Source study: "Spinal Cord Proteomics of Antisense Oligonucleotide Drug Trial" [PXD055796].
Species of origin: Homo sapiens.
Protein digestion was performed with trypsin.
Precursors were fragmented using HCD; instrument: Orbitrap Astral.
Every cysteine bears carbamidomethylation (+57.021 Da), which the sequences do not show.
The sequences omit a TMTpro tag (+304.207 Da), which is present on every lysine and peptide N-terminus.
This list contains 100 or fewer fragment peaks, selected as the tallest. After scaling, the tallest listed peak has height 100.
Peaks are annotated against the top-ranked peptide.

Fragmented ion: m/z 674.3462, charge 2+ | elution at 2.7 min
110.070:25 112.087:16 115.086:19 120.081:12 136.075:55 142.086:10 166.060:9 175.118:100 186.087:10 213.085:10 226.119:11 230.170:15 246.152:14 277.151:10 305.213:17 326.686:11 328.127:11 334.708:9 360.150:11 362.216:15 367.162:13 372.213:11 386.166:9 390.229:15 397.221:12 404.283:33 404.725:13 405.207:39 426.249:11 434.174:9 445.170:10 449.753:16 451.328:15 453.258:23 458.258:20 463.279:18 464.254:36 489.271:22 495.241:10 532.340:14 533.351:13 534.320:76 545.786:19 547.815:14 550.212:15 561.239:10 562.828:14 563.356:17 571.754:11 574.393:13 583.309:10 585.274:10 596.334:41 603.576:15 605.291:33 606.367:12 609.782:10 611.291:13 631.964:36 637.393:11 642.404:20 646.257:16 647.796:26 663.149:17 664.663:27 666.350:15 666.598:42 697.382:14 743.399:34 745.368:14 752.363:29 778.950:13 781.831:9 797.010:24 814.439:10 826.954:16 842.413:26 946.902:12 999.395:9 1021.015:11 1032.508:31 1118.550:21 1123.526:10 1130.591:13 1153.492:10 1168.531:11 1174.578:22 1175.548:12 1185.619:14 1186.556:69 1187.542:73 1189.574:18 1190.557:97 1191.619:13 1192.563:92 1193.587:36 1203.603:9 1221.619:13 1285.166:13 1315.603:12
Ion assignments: y1 +R = 175.118; y3 +TE = 405.207; y5 +AE = 605.291; y6 +F = 752.363; b2 +QY = 596.334; b3 +F = 743.399; b4 +A = 814.439; imm R-NH3 = 112.087; imm F = 120.081; imm Y = 136.075; tag ion = 305.213
Candidates:
* QYFAETER [95%]
Modifications: only the fixed ones
Elemental formula: C54[13C]7H91N13[15N]2O19
Source protein: Gem-associated protein 8 (GEMIN8, Q9NWZ8)
Protein positions: 145-152
Taxon: Homo sapiens